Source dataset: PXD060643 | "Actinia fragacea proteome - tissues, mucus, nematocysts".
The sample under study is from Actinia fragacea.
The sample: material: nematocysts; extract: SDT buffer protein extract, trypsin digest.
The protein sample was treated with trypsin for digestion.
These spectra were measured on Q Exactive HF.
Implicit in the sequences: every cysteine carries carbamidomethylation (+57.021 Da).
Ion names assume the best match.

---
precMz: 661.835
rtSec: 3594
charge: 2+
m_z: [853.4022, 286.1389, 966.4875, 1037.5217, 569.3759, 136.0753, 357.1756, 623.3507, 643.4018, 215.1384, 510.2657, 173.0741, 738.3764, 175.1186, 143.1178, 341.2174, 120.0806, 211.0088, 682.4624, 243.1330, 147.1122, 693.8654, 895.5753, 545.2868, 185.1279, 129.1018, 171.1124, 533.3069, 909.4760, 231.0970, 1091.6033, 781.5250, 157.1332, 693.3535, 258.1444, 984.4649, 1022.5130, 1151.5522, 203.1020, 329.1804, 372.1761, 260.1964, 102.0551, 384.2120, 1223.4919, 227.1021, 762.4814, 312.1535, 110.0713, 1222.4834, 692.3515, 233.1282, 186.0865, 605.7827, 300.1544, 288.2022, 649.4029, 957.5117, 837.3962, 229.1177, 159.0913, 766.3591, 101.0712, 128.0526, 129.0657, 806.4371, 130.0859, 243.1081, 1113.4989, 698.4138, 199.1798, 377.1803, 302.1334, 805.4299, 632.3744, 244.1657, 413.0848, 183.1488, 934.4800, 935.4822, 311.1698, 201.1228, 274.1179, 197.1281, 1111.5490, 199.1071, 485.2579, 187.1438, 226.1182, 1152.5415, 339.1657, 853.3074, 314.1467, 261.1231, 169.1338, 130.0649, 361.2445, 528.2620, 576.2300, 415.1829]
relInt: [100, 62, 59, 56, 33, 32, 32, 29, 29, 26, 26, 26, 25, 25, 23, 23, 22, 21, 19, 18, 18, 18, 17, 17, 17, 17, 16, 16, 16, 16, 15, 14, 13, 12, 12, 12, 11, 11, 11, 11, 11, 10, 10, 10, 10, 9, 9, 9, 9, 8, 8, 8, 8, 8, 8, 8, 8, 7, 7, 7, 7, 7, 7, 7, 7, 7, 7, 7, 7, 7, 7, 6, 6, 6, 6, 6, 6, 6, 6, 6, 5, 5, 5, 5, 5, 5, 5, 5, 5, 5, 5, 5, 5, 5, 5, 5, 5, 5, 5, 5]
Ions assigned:
* 175.1186 = y(1)+
* 510.2657 = y(4)+
* 623.3507 = y(5)+
* 738.3764 = y(6)+
* 853.4022 = y(7)+
* 966.4875 = y(8)+
* 1037.5217 = y(9)+
* 286.1389 = b(3)+
* 357.1756 = b(4)+
* 339.1657 = b(4)-H2O+
* 258.1444 = a(3)+
* 329.1804 = a(4)+
* 300.1544 = internal DIA
* 415.1829 = internal AIDD
* 120.0806 = imm. F
Likeliest peptide: GDIAIDDISFTR
How sure: confident
Modified residues: none
Elemental formula: C57H91N15O21
Monoisotopic mass: 1321.6514 Da
From protein: MAM and LDL-receptor class A domain-containing protein 2-like (LOC116297172, A0A6P8I808)